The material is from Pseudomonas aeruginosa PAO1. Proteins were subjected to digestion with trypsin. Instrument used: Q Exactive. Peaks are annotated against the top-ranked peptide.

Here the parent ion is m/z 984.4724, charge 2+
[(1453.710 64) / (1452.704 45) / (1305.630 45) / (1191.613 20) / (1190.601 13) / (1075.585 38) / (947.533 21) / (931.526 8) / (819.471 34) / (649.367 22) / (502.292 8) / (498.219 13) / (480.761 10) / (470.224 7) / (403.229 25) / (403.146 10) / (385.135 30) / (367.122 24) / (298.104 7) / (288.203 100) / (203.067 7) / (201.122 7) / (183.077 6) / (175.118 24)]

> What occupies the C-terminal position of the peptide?
Arginine, symbol R.

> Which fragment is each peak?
{"y1": 175.12, "b2-H2O": 183.08, "SL internal": 201.12, "DS internal": 203.07, "y2": 288.20, "b3-H2O": 298.10, "b4-H2O": 385.14, "b4": 403.15, "y3": 403.23, "b5-H2O": 498.22, "y4": 502.29, "y5": 649.37, "y7": 819.47, "y8": 947.53, "y10": 1075.59, "y11": 1190.60, "y12": 1305.63, "y13": 1452.70, "y13 13C": 1453.71}

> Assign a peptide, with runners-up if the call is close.
1. EADSLFDDGAQGLFVDLR (confidence 99%)

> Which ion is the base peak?
m/z 288.203 = y2; the last 2 residues (LR), charge 1+.